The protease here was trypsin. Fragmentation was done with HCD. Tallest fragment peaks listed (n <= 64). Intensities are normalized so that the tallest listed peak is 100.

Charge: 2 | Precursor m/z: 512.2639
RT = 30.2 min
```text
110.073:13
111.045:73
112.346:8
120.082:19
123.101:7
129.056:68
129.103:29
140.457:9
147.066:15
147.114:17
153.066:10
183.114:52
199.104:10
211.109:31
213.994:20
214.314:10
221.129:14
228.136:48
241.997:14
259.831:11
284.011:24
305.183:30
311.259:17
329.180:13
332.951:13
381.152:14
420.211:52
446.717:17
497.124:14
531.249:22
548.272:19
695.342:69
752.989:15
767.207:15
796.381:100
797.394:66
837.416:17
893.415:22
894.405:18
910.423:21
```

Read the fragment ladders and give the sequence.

The neutral mass calculated from the precursor m/z 512.2639 and charge 2+ is 1022.513 Da.

The y ions, taken from the C-terminus, build up from water plus a proton (19.018):
y1 147.114: +128.096 = K
y3 305.183: +158.069 = a mass that would fit A + S, or G + T
y4 420.211: +115.028 = D
y5 548.272: +128.061 = Q
y6 695.342: +147.070 = F
y7 796.381: +101.039 = T
y8 910.423: +114.042 = N
From the final y ion to the full peptide (MH+): 113.10 = L/I

b fragments, read from the N-terminus, starting with one proton (1.007):
b2 228.136: +227.129 = a mass that would fit A + R, or L/I + N, or Q + V
b3 329.180: +101.044 = T

Result: LNTFQD[gap 158.069]K, incomplete where a mass is shown. I and L are not distinguished.

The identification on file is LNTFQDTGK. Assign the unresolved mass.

158.069 = TG (calculated 158.069)
Calculated mass 1022.503 Da; observed 1022.513 Da.

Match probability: 99%
Ion assignments: 147.11 = y1, 305.18 = y3, 420.21 = y4, 548.27 = y5, 695.34 = y6, 796.38 = y7, 910.42 = y8, 228.14 = b2, 329.18 = b3, 129.10 = y1-H2O, 531.25 = y5-NH3, 893.42 = y8-NH3, 446.72 = y8-H2O++, 211.11 = b2-NH3, 120.08 = F immonium